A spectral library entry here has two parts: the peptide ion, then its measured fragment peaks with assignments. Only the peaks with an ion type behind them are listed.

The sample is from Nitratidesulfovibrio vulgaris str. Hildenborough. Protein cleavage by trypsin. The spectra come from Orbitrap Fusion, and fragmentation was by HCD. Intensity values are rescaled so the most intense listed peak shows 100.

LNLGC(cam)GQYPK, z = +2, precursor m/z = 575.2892
```
228.14;100 (b2)
244.17;57 (y2)
407.23;29 (y3)
752.34;22 (y6)
809.37;79 (y7)
922.45;63 (y8)
```
Reliability: almost certain

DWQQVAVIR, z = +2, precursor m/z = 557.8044
```
101.07;18 (Imm-Q)
159.09;9 (Imm-W)
175.12;28 (y1)
257.13;12 (int. QQ)
271.18;11 (y2-17)
274.12;74 (a2)
284.10;23 (b2-18)
288.20;19 (y2)
299.17;7 (int. QVA)
302.12;35 (b2)
387.27;14 (y3)
430.17;11 (b3)
458.31;63 (y4)
668.41;9 (y6-17)
685.44;100 (y6)
796.47;31 (y7-17)
813.50;95 (y7)
```
Reliability: almost certain